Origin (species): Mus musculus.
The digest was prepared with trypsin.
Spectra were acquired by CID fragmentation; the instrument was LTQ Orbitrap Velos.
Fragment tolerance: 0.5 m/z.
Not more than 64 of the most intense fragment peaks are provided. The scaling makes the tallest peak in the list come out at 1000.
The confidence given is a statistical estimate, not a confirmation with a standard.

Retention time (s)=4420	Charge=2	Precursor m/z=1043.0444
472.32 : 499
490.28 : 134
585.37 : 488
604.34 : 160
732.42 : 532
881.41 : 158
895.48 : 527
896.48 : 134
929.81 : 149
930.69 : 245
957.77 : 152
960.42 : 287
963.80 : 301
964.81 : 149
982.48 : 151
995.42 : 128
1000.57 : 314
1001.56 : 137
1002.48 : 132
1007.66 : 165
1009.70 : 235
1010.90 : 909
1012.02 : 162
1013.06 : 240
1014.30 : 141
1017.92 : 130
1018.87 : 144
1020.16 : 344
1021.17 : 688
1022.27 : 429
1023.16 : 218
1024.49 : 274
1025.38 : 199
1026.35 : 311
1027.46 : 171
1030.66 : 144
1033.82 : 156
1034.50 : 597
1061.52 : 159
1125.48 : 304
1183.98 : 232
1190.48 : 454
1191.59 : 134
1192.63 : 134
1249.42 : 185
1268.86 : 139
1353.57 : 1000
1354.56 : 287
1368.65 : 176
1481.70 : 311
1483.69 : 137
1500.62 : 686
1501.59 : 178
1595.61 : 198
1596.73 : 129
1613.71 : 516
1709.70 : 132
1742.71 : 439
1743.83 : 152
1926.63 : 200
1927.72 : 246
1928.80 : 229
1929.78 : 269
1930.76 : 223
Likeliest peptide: (+229.16)-IELFC(+125.05)TEYQNNK(+229.16) - 0.99
Modified residues: a TMT 6/10/11-plex tag on the N-terminus, N-ethylmaleimide on C5 and a TMT 6/10/11-plex tag on K12
Elemental formula: C88[13C]8H147N19[15N]2O28S
Calculated monoisotopic mass: 2084.0654 Da
Precursor error: +4.2 ppm
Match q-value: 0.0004
From protein: COMM domain-containing protein 3 (Commd3, Q63829)
Precursor neutral mass: 2084.074 Da
Order not fixed by the main ion series: Y8-Q9
Identified fragments: 490.28 -> y2, 604.34 -> y3, 895.48 -> y5, 1024.49 -> y6, 1125.48 -> y7, 1353.57 -> y8, 1500.62 -> y9, 1613.71 -> y10, 1742.71 -> y11, 472.32 -> b2, 585.37 -> b3, 960.42 -> b5, 1061.52 -> b6, 1190.48 -> b7, 1481.70 -> b9, 1595.61 -> b10, 1709.70 -> b11, 1483.69 -> y9-NH3, 732.42 -> b4 or y4, 1033.82 -> parent-H2O(2+), 896.48 -> y5 M+1, 1025.38 -> y6 M+1, 1191.59 -> b7 M+1, 1354.56 -> y8 M+1, 1501.59 -> y9 M+1, 1743.83 -> y11 M+1